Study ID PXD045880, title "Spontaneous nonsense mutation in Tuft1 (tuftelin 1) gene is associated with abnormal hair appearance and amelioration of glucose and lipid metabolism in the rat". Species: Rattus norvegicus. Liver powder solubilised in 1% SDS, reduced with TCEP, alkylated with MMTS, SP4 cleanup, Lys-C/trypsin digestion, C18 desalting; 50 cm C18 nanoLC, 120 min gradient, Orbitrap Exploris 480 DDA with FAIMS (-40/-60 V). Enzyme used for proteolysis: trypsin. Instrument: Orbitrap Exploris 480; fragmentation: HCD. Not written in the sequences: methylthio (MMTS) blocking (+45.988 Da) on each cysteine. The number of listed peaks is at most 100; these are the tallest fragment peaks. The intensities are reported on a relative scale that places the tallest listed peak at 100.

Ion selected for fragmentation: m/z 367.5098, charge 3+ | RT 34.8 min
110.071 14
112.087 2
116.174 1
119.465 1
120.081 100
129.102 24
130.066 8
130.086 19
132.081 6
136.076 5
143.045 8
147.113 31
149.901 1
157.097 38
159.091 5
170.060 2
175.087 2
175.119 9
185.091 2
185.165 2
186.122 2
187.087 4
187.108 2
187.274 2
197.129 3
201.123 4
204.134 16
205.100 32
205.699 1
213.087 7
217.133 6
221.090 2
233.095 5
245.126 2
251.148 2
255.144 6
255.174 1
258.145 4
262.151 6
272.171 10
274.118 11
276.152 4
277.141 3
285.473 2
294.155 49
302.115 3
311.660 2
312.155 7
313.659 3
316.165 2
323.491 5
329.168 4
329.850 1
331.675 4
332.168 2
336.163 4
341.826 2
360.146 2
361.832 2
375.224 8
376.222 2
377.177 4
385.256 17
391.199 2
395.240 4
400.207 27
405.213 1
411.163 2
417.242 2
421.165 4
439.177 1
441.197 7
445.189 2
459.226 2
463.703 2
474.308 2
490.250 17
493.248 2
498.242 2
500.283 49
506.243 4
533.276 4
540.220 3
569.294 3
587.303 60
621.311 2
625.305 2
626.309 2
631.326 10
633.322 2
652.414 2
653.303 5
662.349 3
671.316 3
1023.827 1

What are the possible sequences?
* DWHRPCLK 99%

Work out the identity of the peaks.
110.071 → Imm-H
112.087 → Imm-R-NH3
129.102 → y1-H2O
130.086 → y1-NH3
147.113 → y1
159.091 → Imm-W
205.100 → y3 2+
274.118 → a2
302.115 → b2
329.168 → y7 3+
331.675 → y5 2+
361.832 → prec-NH3 3+
400.207 → y6 2+
421.165 → b6 2+
439.177 → b3
493.248 → y7 2+
506.243 → y4
540.220 → internal-HRPC
662.349 → y5